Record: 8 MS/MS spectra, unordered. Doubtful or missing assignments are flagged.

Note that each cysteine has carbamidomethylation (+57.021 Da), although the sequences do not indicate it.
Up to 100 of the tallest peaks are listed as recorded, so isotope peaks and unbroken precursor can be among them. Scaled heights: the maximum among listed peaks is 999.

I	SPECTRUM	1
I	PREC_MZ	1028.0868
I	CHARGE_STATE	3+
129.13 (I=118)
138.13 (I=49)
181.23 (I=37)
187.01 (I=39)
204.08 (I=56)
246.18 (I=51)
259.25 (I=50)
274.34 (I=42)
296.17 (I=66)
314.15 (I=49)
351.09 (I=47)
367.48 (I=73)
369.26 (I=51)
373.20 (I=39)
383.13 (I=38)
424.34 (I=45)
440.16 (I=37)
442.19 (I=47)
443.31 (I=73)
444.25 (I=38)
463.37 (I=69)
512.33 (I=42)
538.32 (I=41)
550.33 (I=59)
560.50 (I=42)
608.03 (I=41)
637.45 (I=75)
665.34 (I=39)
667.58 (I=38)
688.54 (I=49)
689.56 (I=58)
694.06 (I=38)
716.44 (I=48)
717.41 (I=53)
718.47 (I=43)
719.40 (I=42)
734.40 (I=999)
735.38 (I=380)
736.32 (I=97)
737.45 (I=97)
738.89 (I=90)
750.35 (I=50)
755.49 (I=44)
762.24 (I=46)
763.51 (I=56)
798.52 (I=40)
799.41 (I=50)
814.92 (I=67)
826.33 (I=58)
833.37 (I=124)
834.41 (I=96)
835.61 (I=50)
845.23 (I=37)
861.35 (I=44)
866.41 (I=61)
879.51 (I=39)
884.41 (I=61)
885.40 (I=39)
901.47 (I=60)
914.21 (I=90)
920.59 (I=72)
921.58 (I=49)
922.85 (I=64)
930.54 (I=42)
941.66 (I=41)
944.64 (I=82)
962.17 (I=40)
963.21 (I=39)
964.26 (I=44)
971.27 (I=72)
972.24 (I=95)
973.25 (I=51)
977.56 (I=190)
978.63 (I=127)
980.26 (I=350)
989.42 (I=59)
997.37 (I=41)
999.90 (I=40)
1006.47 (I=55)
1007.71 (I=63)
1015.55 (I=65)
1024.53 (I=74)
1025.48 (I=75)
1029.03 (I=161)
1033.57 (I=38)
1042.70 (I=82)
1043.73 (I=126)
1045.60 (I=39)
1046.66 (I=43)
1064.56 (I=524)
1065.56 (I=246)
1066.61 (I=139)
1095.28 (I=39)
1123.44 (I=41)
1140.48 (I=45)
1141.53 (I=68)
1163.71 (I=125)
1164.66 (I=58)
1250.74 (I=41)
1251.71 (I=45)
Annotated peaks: 463.37 = y5; 550.33 = y6; 734.40 = y8; 833.37 = y9; 920.59 = y10; 977.56 = y11; 1064.56 = y12; 1163.71 = y13; 1250.74 = y14; 738.89 = y16++; 972.24 = y20++; 1007.71 = y21++; 373.20 = b3; 1140.48 = b10; 716.44 = y8-H2O; 442.19 = b4-H3PO4; 884.41 = b8-H3PO4; 735.38 = y8 M+1; 885.40 = b8-H3PO4 M+1; 921.58 = y10 M+1; 978.63 = y11 M+1; 1065.56 = y12 M+1; 1164.66 = y13 M+1
Best candidate: EDKS(ph)PSEESAPTTS(ph)PESVSGSVPSSGSSGR
Est. probability: 0.65
Also possible: EDKS(ph)PSEESAPTT(ph)SPESVSGSVPSSGSSGR 0.10; EDKS(ph)PSEESAPT(ph)TSPESVSGSVPSSGSSGR 0.10
Positional isomers that this scan does not fully resolve.
From protein: UV excision repair protein RAD23 homolog A (RAD23A, P54725) | Residues: 120-149

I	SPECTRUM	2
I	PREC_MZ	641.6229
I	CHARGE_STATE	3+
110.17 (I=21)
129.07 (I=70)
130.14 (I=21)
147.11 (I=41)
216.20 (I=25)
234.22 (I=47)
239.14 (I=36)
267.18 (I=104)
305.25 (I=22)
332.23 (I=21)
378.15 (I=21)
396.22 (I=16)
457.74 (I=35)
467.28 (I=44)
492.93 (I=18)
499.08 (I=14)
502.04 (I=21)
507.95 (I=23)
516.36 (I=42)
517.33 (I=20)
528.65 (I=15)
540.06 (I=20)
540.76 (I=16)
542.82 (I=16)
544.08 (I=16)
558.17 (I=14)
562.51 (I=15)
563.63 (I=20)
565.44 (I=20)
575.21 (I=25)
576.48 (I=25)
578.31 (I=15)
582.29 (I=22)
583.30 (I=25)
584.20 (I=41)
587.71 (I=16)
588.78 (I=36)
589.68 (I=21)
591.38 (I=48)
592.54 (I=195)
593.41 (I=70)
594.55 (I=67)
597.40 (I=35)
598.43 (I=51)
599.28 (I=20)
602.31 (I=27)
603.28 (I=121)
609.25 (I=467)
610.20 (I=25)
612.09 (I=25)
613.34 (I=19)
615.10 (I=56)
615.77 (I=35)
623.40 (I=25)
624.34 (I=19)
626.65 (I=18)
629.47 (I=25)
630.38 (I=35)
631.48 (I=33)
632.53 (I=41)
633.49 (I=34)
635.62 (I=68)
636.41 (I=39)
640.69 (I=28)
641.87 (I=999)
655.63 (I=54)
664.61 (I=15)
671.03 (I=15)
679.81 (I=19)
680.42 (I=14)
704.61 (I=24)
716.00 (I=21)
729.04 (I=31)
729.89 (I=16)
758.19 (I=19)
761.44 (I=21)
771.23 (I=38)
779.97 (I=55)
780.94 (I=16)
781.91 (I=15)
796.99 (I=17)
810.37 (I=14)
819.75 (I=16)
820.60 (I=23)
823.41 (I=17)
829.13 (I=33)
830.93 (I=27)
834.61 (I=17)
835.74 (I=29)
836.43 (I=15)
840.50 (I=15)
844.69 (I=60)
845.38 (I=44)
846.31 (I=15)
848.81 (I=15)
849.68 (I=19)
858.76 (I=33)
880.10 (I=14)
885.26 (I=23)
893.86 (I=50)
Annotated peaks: 147.11 = y1; 234.22 = y2; 305.25 = y3; 516.36 = y5; 630.38 = y6; 893.86 = y16++; 267.18 = b2; 396.22 = b3; 467.28 = b4; 845.38 = b15++; 129.07 = y1-H2O; 216.20 = y2-H2O; 779.97 = y15-H3PO4++; 844.69 = y16-H3PO4++; 603.28 = b6-H2O; 598.43 = b11-H3PO4++; 655.63 = b12-H3PO4++; 239.14 = a2; 609.25 = prec-H3PO4+++
Best candidate: HEEAPGHRPTT(ph)NPNASK
Est. probability: 0.50
Also possible: HEEAPGHRPT(ph)TNPNASK 0.50
Positional isomers that this scan does not fully resolve.
From protein: Cysteine and glycine-rich protein 1 (CSRP1, P21291) | Residues: 92-108

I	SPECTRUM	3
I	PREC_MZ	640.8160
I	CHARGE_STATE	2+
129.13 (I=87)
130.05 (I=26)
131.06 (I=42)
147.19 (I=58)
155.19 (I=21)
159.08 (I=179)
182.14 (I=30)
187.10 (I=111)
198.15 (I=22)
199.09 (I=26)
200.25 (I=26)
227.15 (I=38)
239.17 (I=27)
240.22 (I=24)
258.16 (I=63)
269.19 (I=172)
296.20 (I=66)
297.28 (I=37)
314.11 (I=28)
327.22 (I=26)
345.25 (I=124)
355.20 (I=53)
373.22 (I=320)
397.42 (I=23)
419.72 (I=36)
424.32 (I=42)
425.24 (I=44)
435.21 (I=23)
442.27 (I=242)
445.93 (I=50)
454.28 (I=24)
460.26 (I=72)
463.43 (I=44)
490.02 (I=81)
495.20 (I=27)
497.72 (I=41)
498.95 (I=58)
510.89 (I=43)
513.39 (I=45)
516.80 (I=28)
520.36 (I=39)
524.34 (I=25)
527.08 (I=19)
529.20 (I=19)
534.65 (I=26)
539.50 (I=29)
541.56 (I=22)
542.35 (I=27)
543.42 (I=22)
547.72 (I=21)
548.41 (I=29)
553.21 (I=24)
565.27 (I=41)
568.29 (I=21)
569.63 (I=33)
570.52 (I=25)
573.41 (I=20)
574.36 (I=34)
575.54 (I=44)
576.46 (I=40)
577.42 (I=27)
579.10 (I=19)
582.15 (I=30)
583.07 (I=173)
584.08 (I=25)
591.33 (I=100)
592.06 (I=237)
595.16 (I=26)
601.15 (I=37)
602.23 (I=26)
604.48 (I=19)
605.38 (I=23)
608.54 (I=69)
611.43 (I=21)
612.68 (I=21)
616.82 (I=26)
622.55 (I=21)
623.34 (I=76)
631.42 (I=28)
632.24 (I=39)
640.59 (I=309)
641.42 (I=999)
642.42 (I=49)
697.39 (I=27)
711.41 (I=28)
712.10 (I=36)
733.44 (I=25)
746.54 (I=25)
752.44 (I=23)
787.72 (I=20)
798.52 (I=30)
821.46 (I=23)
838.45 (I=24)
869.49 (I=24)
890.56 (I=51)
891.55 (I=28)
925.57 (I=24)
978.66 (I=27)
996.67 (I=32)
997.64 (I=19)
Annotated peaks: 147.19 = y1; 425.24 = y3; 553.21 = y4; 187.10 = b2; 258.16 = b3; 345.25 = b4; 129.13 = y1-H2O; 623.34 = y6-H3PO4; 996.67 = y10-H3PO4; 542.35 = b6-H2O; 711.41 = b8-NH3; 159.08 = a2; 592.06 = prec-H3PO4++; 997.64 = y10-H3PO4 M+1
Best candidate: SVASSQPAKPT(ph)K
Est. probability: 0.65
Also possible: SVASS(ph)QPAKPTK 0.30; SVAS(ph)SQPAKPTK 0.05
Positional isomers that this scan does not fully resolve.
From protein: Tight junction protein 1 (TJP1, Q07157) | Residues: 175-186

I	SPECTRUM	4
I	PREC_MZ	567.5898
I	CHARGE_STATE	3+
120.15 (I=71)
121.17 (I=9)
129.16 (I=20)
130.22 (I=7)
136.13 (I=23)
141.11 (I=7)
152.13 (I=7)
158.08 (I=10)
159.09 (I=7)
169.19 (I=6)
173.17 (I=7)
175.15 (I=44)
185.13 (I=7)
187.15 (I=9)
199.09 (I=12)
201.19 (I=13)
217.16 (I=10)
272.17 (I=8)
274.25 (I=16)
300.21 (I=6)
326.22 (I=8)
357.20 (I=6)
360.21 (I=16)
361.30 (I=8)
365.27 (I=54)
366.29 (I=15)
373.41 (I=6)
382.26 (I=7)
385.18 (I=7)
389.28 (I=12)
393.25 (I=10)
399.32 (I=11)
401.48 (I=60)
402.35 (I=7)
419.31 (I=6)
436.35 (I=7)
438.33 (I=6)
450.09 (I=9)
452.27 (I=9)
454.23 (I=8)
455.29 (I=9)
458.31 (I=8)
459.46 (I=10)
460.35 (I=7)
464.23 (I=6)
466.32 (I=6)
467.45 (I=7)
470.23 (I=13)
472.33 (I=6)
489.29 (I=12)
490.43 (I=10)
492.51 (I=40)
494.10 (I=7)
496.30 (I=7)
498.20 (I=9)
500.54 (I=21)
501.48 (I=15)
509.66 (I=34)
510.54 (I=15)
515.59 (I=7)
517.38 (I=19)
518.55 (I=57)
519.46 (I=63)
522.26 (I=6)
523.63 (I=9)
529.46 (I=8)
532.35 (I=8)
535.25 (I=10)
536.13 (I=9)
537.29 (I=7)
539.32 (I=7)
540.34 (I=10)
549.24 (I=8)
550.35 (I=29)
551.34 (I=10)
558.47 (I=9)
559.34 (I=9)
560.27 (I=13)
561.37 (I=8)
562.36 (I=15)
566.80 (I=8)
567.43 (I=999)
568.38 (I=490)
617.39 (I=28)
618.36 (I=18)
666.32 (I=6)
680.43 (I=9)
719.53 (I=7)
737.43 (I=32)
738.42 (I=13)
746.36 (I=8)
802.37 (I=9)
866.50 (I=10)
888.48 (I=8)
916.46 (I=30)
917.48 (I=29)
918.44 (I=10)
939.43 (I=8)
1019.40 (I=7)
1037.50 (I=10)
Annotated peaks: 175.15 = y1; 274.25 = y2; 389.28 = y3; 517.38 = y4; 680.43 = y5; 737.43 = y6; 382.26 = b3; 187.15 = a2; 535.25 = prec-H3PO4+++; 136.13 = Imm-Y; 738.42 = y6 M+1
Best candidate: TLS(ph)PTPSAEGYQDVR
Est. probability: 0.65
Also possible: TLSPT(ph)PSAEGYQDVR 0.15; T(ph)LSPTPSAEGYQDVR 0.15
Positional isomers that this scan does not fully resolve.
From protein: Actin-binding LIM protein 1 (ABLIM1, O14639) | Residues: 429-443

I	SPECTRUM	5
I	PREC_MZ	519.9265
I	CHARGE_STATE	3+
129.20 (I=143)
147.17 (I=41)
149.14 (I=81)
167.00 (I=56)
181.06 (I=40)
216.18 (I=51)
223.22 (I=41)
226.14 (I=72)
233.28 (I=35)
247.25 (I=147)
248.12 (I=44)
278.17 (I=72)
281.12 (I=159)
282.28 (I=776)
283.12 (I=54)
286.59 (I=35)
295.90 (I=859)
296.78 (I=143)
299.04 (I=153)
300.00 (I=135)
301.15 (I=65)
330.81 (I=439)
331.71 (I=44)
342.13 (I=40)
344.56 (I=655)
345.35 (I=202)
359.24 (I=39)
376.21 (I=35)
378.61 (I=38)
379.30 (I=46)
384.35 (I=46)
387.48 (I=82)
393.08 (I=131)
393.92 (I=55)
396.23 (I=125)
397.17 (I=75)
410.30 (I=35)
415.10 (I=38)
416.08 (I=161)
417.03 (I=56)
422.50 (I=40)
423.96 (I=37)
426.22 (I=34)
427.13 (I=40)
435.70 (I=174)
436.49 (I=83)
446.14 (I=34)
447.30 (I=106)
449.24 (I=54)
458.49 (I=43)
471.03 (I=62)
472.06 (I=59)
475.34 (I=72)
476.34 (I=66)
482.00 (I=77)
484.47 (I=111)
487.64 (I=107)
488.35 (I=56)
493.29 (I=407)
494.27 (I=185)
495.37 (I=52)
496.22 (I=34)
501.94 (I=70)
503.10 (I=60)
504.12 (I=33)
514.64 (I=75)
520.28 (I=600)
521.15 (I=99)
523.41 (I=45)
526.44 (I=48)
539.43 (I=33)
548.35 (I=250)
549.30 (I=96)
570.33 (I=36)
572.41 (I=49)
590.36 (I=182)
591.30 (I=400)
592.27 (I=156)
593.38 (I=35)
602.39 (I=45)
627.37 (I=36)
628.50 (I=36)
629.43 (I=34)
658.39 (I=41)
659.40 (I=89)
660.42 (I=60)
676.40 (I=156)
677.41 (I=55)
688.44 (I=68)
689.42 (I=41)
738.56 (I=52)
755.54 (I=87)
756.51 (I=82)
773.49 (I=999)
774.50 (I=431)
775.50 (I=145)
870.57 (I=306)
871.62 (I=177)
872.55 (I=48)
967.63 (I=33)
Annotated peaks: 147.17 = y1; 376.21 = y3; 447.30 = y4; 548.35 = y5; 676.40 = y6; 773.49 = y7; 387.48 = y7++; 870.57 = y8; 435.70 = y8++; 967.63 = y9; 484.47 = y9++; 216.18 = b2; 591.30 = b5; 688.44 = b6; 129.20 = y1-H2O; 359.24 = y3-NH3; 658.39 = y6-H2O; 659.40 = y6-NH3; 396.23 = b4-H3PO4; 493.29 = b5-H3PO4; 247.25 = b5-H3PO4++; 590.36 = b6-H3PO4; 295.90 = b6-H3PO4++; 344.56 = b7-H3PO4++ or b6++; 393.08 = b8-H3PO4++ or b7++; 487.64 = prec-H3PO4+++; 549.30 = y5 M+1; 592.27 = b5 M+1; 677.41 = y6 M+1; 774.50 = y7 M+1; 871.62 = y8 M+1
Best candidate: SKT(ph)PPPPPQTAQTK
Est. probability: 0.75
Also possible: S(ph)KTPPPPPQTAQTK 0.20
Positional isomers that this scan does not fully resolve.
From protein: Adenomatous polyposis coli protein (APC, P25054) | Residues: 1436-1449

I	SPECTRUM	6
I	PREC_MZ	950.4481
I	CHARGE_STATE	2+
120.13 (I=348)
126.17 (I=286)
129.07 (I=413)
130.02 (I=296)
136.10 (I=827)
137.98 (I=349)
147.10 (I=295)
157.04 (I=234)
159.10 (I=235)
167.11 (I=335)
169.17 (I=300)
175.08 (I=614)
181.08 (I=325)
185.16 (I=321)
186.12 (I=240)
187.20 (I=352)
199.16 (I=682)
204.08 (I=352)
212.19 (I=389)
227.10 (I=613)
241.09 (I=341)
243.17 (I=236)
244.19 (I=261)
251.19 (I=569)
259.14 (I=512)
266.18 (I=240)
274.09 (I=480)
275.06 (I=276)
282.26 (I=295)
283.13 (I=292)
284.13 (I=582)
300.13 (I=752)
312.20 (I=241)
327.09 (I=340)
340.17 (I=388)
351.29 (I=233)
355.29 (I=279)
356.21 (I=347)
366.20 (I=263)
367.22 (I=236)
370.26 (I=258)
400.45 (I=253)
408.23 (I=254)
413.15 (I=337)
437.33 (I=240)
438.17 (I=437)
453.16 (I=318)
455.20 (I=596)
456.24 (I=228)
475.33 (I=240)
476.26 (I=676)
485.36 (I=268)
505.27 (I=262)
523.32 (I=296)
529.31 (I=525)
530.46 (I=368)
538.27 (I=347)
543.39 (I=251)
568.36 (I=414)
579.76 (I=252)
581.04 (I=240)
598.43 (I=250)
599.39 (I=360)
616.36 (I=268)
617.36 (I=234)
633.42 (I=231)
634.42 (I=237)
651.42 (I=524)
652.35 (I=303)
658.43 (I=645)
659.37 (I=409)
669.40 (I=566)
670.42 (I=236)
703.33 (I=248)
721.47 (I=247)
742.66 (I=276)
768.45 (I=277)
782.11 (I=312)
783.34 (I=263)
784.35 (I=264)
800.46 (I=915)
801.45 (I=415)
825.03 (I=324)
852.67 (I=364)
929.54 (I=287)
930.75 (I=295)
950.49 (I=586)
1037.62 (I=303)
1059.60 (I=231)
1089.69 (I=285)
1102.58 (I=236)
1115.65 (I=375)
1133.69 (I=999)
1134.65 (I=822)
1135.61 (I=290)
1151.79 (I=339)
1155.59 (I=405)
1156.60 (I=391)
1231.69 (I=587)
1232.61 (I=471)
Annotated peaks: none made
Best candidate: no confident match

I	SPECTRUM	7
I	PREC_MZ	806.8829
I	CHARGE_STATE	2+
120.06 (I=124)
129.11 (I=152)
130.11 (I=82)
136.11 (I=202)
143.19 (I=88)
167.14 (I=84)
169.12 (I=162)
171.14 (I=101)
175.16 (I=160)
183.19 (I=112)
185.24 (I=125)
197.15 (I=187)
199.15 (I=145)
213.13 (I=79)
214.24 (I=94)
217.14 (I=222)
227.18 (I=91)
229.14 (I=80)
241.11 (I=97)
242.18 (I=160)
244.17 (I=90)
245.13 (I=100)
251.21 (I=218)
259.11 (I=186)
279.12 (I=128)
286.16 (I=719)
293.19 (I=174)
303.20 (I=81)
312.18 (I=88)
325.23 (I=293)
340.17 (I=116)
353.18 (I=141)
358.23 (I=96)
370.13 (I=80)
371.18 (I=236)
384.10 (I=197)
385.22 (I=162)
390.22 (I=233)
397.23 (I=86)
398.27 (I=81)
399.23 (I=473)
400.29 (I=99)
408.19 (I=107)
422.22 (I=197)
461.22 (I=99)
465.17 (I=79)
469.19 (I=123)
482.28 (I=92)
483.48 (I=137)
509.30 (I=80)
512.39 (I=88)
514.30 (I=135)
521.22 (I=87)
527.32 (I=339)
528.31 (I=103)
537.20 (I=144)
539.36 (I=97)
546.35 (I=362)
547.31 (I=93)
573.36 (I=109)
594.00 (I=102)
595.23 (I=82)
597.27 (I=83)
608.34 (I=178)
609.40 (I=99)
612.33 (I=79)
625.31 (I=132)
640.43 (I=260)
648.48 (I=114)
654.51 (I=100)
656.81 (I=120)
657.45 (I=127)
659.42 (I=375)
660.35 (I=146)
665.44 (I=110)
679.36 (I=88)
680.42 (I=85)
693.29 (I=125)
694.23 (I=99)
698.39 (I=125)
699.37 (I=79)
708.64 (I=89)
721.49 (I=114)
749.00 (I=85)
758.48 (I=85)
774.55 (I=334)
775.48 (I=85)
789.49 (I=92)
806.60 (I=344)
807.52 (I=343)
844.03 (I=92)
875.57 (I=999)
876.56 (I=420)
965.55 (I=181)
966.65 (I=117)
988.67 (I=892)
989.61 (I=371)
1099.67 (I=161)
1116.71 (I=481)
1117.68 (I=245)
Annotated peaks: 175.16 = y1; 303.20 = y3; 390.22 = y4; 546.35 = y6; 659.42 = y7; 774.55 = y8; 875.57 = y9; 988.67 = y10; 1116.71 = y11; 384.10 = b3; 625.31 = b5; 229.14 = y2-NH3; 1099.67 = y11-NH3; 286.16 = b3-H3PO4; 399.23 = b4-H3PO4; 527.32 = b5-H3PO4; 608.34 = b5-NH3; 640.43 = b6-H3PO4; 469.19 = a4; 597.27 = a5; 400.29 = b4-H3PO4 M+1; 547.31 = y6 M+1; 660.35 = y7 M+1; 775.48 = y8 M+1; 876.56 = y9 M+1; 989.61 = y10 M+1; 1117.68 = y11 M+1
Best candidate: S(ph)DTLQITDLGVSGAR
Est. probability: 0.70
Also possible: SDT(ph)LQITDLGVSGAR 0.30
Positional isomers that this scan does not fully resolve.
From protein: Microtubule-associated protein 2 (MAP2, P11137) | Residues: 1252-1266

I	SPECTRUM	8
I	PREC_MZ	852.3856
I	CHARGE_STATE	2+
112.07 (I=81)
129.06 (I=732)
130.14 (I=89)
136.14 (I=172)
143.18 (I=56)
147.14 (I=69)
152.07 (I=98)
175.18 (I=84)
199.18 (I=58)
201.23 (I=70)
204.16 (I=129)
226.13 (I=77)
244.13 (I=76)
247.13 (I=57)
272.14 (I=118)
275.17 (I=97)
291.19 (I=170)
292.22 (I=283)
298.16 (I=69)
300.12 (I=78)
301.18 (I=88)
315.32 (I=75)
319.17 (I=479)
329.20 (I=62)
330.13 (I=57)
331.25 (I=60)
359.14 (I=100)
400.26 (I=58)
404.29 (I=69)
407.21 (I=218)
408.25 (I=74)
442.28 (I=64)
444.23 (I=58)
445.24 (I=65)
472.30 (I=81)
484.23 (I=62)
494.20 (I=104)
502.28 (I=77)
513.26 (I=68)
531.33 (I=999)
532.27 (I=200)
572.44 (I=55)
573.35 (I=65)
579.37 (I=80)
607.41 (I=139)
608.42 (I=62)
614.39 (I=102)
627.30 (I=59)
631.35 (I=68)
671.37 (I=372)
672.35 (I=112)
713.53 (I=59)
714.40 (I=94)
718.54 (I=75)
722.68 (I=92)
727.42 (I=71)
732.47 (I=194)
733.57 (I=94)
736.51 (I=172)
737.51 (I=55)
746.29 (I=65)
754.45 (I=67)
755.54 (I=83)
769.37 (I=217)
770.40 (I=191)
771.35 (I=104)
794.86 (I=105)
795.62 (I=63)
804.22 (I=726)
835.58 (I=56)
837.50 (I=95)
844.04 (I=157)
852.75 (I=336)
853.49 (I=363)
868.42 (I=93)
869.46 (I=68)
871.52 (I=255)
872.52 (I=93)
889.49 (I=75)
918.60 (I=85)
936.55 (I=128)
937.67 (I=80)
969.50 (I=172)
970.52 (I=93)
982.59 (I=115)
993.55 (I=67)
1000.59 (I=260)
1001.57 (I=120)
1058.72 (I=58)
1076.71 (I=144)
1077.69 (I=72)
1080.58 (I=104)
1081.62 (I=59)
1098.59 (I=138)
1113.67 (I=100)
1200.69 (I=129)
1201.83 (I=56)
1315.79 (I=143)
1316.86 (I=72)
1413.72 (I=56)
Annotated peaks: 175.18 = y1; 319.17 = y3; 531.33 = y5; 769.37 = y7; 868.42 = y8; 969.50 = y9; 1098.59 = y10; 292.22 = b2; 301.18 = y3-H2O; 513.26 = y5-H2O; 614.39 = y6-H3PO4; 671.37 = y7-H3PO4; 871.52 = y9-H3PO4; 1000.59 = y10-H3PO4; 1113.67 = y11-H3PO4; 1200.69 = y12-H3PO4; 275.17 = b2-NH3; 718.54 = b6-NH3; 918.60 = b8-NH3; 532.27 = y5 M+1; 672.35 = y7-H3PO4 M+1; 872.52 = y9-H3PO4 M+1; 970.52 = y9 M+1; 1001.57 = y10-H3PO4 M+1; 1201.83 = y12-H3PO4 M+1
Best candidate: YKNSLETVGT(ph)PDSGR
Est. probability: 0.99
Also possible: none close
Modified residues: phosphorylation on T10 | Matched intensity: 36% | Backbone bonds with an ion: 8 of 14 | From protein: Synaptotagmin-7 (SYT7, O43581) | Residues: 49-63 | Order not fixed by the main ion series: Y1-K2, N3-L5, G9-T10, P11-D12, S13-G14

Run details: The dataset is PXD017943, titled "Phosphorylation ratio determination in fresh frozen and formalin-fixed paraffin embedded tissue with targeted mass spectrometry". Taxonomy: Homo sapiens. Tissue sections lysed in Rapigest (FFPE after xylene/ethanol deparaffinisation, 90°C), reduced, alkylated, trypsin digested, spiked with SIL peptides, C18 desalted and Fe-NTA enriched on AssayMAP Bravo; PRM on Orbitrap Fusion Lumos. The experiment used Orbitrap Fusion Lumos as its mass spectrometer. Fragment tolerance: 0.5 m/z.